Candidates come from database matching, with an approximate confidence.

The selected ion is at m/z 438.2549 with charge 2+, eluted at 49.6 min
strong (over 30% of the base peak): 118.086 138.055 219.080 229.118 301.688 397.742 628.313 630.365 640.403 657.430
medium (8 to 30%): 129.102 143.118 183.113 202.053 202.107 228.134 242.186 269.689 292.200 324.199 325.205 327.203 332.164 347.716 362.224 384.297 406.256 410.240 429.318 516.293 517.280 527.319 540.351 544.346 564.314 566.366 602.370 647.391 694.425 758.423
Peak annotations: 118.086 [y1] | 544.346 [y5] | 657.430 [y6] | 219.080 [b2] | 332.164 [b3] | 517.280 [b5] | 630.365 [b6] | 758.423 [b7] | 228.134 [y2-H2O] | 229.118 [y2-NH3] | 527.319 [y5-NH3] | 640.403 [y6-NH3] | 566.366 [b6-CH4SO] | 694.425 [b7-CH4SO] | 602.370 [a6] | 406.256 [prec-CH4SO^2]
Possible sequences: {"AM(ox)IKGLQV": 0.99}
PTMs: oxidation on M2
Formula: C38H70N10O11S
Theoretical neutral mass: 874.4946 Da
Precursor error: +0.7 ppm
Explained intensity: 46%
Cleavages seen: 5 of 7
Precursor neutral mass: 874.495 Da

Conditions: This sample is of Homo sapiens origin. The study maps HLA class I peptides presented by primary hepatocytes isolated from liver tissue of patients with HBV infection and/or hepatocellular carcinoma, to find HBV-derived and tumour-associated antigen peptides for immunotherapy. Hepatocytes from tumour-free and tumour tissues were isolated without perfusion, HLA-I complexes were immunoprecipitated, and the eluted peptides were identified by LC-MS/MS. Experimental condition: extract: HLA-I bound peptides (immunoprecipitation). These are peptides measured without any protease digest. Spectra were recorded on Orbitrap Fusion Lumos using HCD fragmentation.